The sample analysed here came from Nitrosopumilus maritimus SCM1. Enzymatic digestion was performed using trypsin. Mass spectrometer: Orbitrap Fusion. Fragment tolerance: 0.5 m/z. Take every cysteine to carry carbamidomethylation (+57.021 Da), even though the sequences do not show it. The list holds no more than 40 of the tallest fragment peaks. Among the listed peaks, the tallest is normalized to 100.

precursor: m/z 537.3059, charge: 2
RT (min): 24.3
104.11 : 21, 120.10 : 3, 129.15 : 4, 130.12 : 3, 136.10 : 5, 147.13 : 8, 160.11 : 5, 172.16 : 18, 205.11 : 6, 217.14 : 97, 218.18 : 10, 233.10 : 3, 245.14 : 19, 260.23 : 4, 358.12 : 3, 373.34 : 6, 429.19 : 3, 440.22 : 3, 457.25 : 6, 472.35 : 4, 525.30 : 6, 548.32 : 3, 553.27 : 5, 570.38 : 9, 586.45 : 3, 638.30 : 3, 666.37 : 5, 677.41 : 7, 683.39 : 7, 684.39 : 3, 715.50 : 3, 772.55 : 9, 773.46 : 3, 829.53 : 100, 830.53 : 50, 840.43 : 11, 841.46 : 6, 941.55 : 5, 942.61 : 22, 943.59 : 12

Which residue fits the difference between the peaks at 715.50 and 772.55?
Peak-to-peak difference 57.05; matches glycine (G), residue mass 57.02.

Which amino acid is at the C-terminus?
The residue is lysine (K).

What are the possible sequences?
MLGGENVLIK
Posterior probability: 99%

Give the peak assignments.
129.15: y1-H2O; 147.13: y1; 217.14: a2; 245.14: b2; 260.23: y2; 373.34: y3; 472.35: y4; 586.45: y5; 683.39: b7-H2O; 715.50: y6; 772.55: y7; 773.46: y7 isotope; 829.53: y8; 830.53: y8 isotope; 942.61: y9; 943.59: y9 isotope

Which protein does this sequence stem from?
Translation initiation factor 1A (eif1a, A9A209), residues 30 to 39.

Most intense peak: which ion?
m/z 829.53: y8, the last 8 residues (GGENVLIK), charge 1+.